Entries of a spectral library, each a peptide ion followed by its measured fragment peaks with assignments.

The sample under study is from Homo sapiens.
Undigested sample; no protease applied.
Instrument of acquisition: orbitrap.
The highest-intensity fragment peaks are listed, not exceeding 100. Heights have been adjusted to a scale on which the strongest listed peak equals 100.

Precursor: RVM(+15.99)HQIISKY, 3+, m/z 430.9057
[101.07, 30] [imm Q]
[101.11, 1] [imm K]
[102.06, 2]
[110.07, 25] [imm H]
[112.09, 2] [imm R-NH3]
[119.05, 5]
[120.08, 1]
[123.04, 2]
[129.07, 2]
[129.10, 100]
[130.09, 1]
[132.08, 7]
[136.08, 75] [imm Y]
[144.08, 1]
[146.12, 2]
[147.04, 2]
[147.11, 2]
[157.11, 2]
[158.06, 2]
[159.09, 7]
[165.05, 35]
[170.06, 6]
[171.11, 2]
[182.08, 41] [y1]
[196.14, 2]
[198.12, 7]
[199.18, 2]
[214.15, 3]
[216.13, 41]
[218.39, 2]
[218.42, 2]
[224.14, 1]
[224.64, 5]
[227.18, 2]
[234.15, 5]
[238.64, 2]
[242.15, 4]
[247.15, 2]
[256.18, 3] [b2]
[256.64, 8]
[259.12, 3]
[288.67, 1]
[293.15, 2] [y2-NH3]
[304.38, 3]
[310.18, 11] [y2]
[311.22, 1]
[314.21, 1] [IIS internal]
[319.16, 1]
[320.67, 6]
[329.22, 2] [ISK internal]
[334.67, 21] [b5²⁺]
[339.21, 8] [b3-CH4SO]
[345.21, 2]
[359.21, 2]
[361.03, 4]
[379.20, 2] [y3-H2O]
[391.21, 10] [b6²⁺]
[393.25, 8]
[397.21, 18] [y3]
[397.89, 2]
[403.21, 11] [b3]
[409.90, 1]
[424.89, 1]
[433.75, 2]
[448.28, 5]
[455.36, 11]
[476.27, 26] [b4-CH4SO]
[482.24, 6]
[506.27, 2]
[510.29, 11] [y4]
[512.28, 15] [a4]
[523.81, 1]
[532.32, 2]
[540.27, 37] [b4]
[553.81, 9]
[557.30, 14]
[567.30, 3]
[581.30, 2]
[595.32, 2]
[597.34, 1]
[604.33, 23] [b5-CH4SO]
[623.38, 4] [y5]
[668.33, 9] [b5]
[689.42, 2]
[717.42, 3] [b6-CH4SO]
[753.42, 12] [a6]
[781.41, 5] [b6]
[802.50, 2]
[830.51, 5] [b7-CH4SO]
[866.50, 1]
[1290.70, 45] [parent]
Confidence in the match: 0.99

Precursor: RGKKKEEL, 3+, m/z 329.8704
[70.06, 3]
[84.05, 7] [imm E-H2O]
[84.08, 24] [imm K-NH3]
[84.21, 3]
[85.07, 1]
[86.10, 100] [imm L/I]
[101.11, 1] [imm K]
[102.06, 8] [imm E]
[112.09, 1] [imm R-NH3]
[129.07, 3]
[129.10, 33]
[132.10, 34] [y1]
[136.08, 2]
[157.11, 3]
[195.11, 3]
[197.11, 1] [b2-NH3]
[197.13, 4]
[205.10, 2]
[214.13, 6] [b2]
[220.03, 2]
[223.11, 2]
[231.10, 1] [EE-CO internal]
[231.16, 5]
[235.67, 1] [b4²⁺]
[240.14, 2]
[241.08, 2] [EE-H2O internal]
[243.13, 5] [y2-H2O]
[259.09, 4] [EE internal]
[292.18, 2]
[325.20, 3] [b3-NH3]
[342.23, 9] [b3]
[346.72, 2]
[359.25, 4]
[373.24, 1]
[397.24, 2]
[405.20, 1]
[414.76, 1]
[420.25, 2]
[429.76, 1]
[470.32, 8] [b4]
[487.35, 3]
[518.29, 3] [y4]
[598.41, 7] [b5]
[709.45, 11] [b6-H2O]
[727.46, 7] [b6]
[810.50, 3]
[820.47, 2]
[838.49, 6] [b7-H2O]
[856.50, 23] [b7]
[874.51, 24]
[923.58, 2]
[941.59, 6]
[969.59, 2]
[987.60, 16] [parent]
Confidence in the match: 0.99

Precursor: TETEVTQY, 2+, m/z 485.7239
[70.07, 37]
[72.08, 43] [imm V]
[74.06, 41] [a1]
[84.05, 34] [imm E-H2O]
[84.08, 51]
[86.10, 62]
[87.06, 16]
[88.04, 24]
[101.07, 36] [imm Q]
[102.06, 20] [imm E]
[102.09, 5]
[104.05, 17]
[110.07, 27]
[112.09, 13]
[115.09, 5]
[119.05, 5]
[119.08, 5]
[129.07, 8]
[129.10, 56]
[136.08, 93] [imm Y]
[140.08, 4]
[147.04, 5]
[157.11, 11]
[157.13, 6]
[159.08, 4]
[165.05, 49]
[167.08, 5]
[171.08, 5]
[181.06, 5]
[182.08, 92] [y1]
[183.11, 6]
[185.06, 5]
[185.09, 9]
[195.08, 4]
[199.07, 15]
[201.12, 10]
[203.10, 31] [a2]
[212.10, 8]
[213.09, 10] [b2-H2O]
[216.10, 35]
[219.16, 5]
[225.17, 18]
[226.08, 15]
[230.11, 19]
[231.10, 59] [b2]
[239.15, 16]
[244.09, 26]
[247.11, 19]
[253.17, 6]
[276.15, 8]
[279.13, 4]
[292.13, 17] [y2-H2O]
[293.11, 35] [y2-NH3]
[310.14, 5] [y2]
[312.15, 7] [TEV-H2O internal]
[314.13, 18] [b3-H2O]
[321.16, 9]
[330.17, 14] [TEV internal]
[332.15, 12] [b3]
[333.11, 9]
[338.18, 6]
[342.13, 4]
[350.13, 7]
[369.26, 6]
[386.25, 11]
[395.19, 4]
[397.22, 8]
[413.20, 10]
[414.25, 100]
[415.18, 6]
[421.22, 22]
[425.17, 6]
[431.21, 4] [TEVT internal]
[432.26, 8]
[433.20, 5] [a4]
[437.25, 6]
[443.18, 25] [b4-H2O]
[457.29, 5]
[461.19, 25] [b4]
[468.29, 36]
[475.24, 5]
[524.24, 5]
[532.26, 4] [a5]
[538.30, 5]
[542.25, 13] [b5-H2O]
[545.29, 4]
[549.29, 10]
[560.26, 4] [b5]
[563.30, 9]
[577.31, 5]
[595.32, 60]
[607.28, 8]
[643.30, 17] [b6-H2O]
[658.39, 8]
[726.36, 62]
[786.48, 8]
[856.40, 8]
[865.39, 12]
[877.50, 21]
[941.50, 23]
Confidence in the match: 0.99

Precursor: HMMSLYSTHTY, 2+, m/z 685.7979
[110.07, 100] [imm H]
[120.08, 4]
[129.10, 9]
[136.08, 10] [imm Y]
[138.07, 4]
[148.09, 2]
[165.05, 1]
[182.08, 5] [y1]
[193.11, 39]
[218.19, 3]
[221.10, 2] [TH-H2O internal]
[239.12, 9] [TH internal]
[241.11, 11] [a2]
[269.11, 44] [b2]
[283.13, 6] [y2]
[318.08, 1]
[340.16, 1] [THT internal]
[355.07, 1]
[355.21, 2]
[359.03, 4]
[369.26, 2]
[382.14, 15] [b3-H2O]
[382.22, 1]
[383.20, 3]
[400.15, 5] [b3]
[402.18, 13] [y3-H2O]
[420.19, 10] [y3]
[427.20, 1] [STHT internal]
[430.09, 2]
[469.17, 2] [b4-H2O]
[487.18, 2] [b4]
[503.23, 3] [y4-H2O]
[521.24, 3] [y4]
[522.23, 3]
[535.74, 1] [b9-H2O²⁺]
[557.27, 1]
[582.26, 3] [b5-H2O]
[590.26, 4] [y5-H2O]
[600.26, 4] [b5]
[608.27, 5] [y5]
[625.33, 2]
[657.44, 1]
[658.31, 4]
[676.80, 3] [parent-H2O²⁺]
[721.05, 2]
[735.34, 1] [a6]
[753.33, 4] [y6-H2O]
[754.37, 1]
[763.32, 7] [b6]
[771.34, 4] [y6]
[790.38, 1]
[792.38, 2]
[802.35, 1]
[820.37, 3]
[832.36, 3] [b7-H2O]
[876.40, 1]
[884.42, 1] [y7]
[893.44, 1]
[903.40, 1]
[905.42, 1]
[915.38, 8]
[921.42, 4]
[923.41, 1]
[933.40, 9] [b8-H2O]
[951.41, 9] [b8]
[953.43, 4] [y8-H2O]
[954.47, 3]
[971.45, 6] [y8]
[1052.45, 2]
[1060.48, 3] [a9]
[1066.47, 1]
[1084.47, 14] [y9-H2O]
[1088.48, 3] [b9]
[1102.49, 15] [y9]
[1143.51, 4]
[1189.52, 4] [b10]
[1215.54, 6] [y10-H2O]
[1233.54, 7] [y10]
Confidence in the match: 0.99

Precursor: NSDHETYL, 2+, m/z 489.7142
[70.03, 2]
[70.07, 21]
[72.08, 14]
[74.06, 7] [imm T]
[84.05, 12] [imm E-H2O]
[84.08, 31]
[84.26, 2]
[86.10, 100] [imm L/I]
[87.06, 13] [a1]
[88.04, 9] [imm D]
[101.07, 7]
[102.06, 7] [imm E]
[104.05, 2]
[110.07, 18] [imm H]
[112.09, 2]
[115.09, 3]
[119.05, 2]
[129.07, 2]
[129.10, 35]
[130.05, 2]
[131.08, 2]
[132.10, 41] [y1]
[136.08, 87] [imm Y]
[142.12, 3]
[155.08, 2]
[159.08, 2]
[165.05, 11]
[171.08, 2]
[173.13, 2]
[174.09, 2] [a2]
[181.06, 3]
[182.08, 23]
[183.15, 3]
[185.17, 6]
[187.14, 10]
[197.13, 1]
[199.07, 3]
[201.12, 1]
[202.08, 1] [b2]
[211.14, 2]
[213.16, 2]
[215.14, 4]
[216.10, 3]
[217.08, 8]
[218.79, 1]
[223.16, 2]
[226.12, 2]
[231.04, 1]
[237.12, 1]
[239.15, 7]
[245.08, 3]
[247.11, 3]
[251.15, 2]
[256.18, 1]
[267.11, 2] [HE internal]
[292.13, 3]
[293.11, 6]
[295.17, 6] [y2]
[333.11, 1]
[339.24, 1]
[355.16, 1]
[362.13, 1]
[363.17, 1]
[368.16, 2] [HET internal]
[369.26, 3]
[380.15, 3]
[419.00, 4]
[426.18, 3] [a4]
[437.14, 1] [b4-NH3]
[442.20, 2]
[454.17, 5] [b4]
[465.18, 1]
[470.23, 1]
[552.21, 1]
[555.22, 1] [a5]
[565.20, 1] [b5-H2O]
[566.19, 3] [b5-NH3]
[570.27, 2]
[583.22, 8] [b5]
[583.31, 4]
[625.23, 1]
[640.24, 2]
[649.24, 4]
[652.34, 2]
[656.26, 1] [a6]
[666.25, 12] [b6-H2O]
[667.23, 6] [b6-NH3]
[670.34, 1]
[684.26, 18] [b6]
[700.38, 1]
[718.38, 1]
[735.41, 2]
[764.28, 2]
[765.37, 2]
[812.29, 1]
[819.33, 3] [a7]
[829.32, 4] [b7-H2O]
[830.31, 1] [b7-NH3]
[847.33, 4] [b7]
[865.34, 2]
Confidence in the match: 0.98